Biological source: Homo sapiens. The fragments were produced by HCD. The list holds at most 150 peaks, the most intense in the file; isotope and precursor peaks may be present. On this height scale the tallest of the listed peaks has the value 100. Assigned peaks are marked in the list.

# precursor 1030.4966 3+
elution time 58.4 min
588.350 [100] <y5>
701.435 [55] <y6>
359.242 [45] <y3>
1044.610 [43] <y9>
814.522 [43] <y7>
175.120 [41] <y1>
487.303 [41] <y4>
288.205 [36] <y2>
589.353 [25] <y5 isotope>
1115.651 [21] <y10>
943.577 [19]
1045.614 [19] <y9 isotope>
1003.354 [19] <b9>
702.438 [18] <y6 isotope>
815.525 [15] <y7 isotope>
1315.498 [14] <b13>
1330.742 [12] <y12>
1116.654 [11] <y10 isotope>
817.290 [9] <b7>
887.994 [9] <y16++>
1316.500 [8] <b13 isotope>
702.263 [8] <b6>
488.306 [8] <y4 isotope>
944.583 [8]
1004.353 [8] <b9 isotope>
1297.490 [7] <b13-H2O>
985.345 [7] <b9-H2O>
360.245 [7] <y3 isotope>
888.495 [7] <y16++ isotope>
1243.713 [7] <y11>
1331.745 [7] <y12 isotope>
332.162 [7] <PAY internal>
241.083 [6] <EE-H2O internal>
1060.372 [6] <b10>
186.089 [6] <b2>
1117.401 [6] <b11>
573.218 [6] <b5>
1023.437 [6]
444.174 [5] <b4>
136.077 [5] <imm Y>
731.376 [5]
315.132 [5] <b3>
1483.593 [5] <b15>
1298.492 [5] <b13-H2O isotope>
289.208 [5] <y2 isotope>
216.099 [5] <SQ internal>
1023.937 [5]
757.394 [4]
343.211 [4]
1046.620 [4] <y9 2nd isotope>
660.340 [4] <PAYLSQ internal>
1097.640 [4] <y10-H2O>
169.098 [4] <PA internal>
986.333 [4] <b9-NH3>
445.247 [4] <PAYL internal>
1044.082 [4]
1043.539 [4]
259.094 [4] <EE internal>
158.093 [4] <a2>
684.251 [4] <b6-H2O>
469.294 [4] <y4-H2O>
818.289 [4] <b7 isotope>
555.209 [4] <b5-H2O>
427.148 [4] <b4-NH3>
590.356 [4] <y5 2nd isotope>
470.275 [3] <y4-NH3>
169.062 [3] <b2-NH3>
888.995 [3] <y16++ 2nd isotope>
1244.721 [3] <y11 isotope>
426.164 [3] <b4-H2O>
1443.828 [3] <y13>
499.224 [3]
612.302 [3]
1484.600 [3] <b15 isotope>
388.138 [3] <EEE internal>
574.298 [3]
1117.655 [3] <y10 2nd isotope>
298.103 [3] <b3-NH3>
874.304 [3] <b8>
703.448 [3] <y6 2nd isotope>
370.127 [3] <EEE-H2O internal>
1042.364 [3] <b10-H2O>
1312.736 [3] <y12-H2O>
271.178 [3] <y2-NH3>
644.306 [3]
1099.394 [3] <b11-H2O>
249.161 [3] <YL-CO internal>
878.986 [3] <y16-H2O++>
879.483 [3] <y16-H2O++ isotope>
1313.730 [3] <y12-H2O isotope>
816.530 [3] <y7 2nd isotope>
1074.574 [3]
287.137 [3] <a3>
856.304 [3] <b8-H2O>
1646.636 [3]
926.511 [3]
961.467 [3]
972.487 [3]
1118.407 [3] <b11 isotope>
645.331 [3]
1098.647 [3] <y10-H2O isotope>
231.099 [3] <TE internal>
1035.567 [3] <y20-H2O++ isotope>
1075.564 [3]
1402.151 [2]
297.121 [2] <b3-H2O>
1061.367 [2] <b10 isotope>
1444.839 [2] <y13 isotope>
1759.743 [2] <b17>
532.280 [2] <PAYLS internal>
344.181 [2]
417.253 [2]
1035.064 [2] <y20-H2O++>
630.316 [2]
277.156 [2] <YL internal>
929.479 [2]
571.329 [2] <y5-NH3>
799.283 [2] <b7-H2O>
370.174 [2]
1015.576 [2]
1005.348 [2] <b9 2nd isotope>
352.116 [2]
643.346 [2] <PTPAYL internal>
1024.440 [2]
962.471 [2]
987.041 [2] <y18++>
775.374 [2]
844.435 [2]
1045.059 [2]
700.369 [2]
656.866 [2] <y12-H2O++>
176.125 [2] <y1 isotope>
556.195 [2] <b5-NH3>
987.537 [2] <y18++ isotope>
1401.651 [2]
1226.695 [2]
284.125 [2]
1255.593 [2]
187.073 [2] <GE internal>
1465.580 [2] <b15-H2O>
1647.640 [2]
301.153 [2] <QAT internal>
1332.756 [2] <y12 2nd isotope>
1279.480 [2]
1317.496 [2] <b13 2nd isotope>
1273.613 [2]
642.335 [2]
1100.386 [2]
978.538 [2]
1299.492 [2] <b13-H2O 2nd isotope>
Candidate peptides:
- GQEEEEDGEGGPTPAYLSQATELITQALR: 0.99
Formula: C130H205N35O52
Protein: Sorting nexin-15 (SNX15, Q9NRS6)
Protein positions: 253-281
Measured neutral mass: 3088.468 Da
Order not shown by the fragments: G1-Q2, P12-T13, P14-A15, T21-E22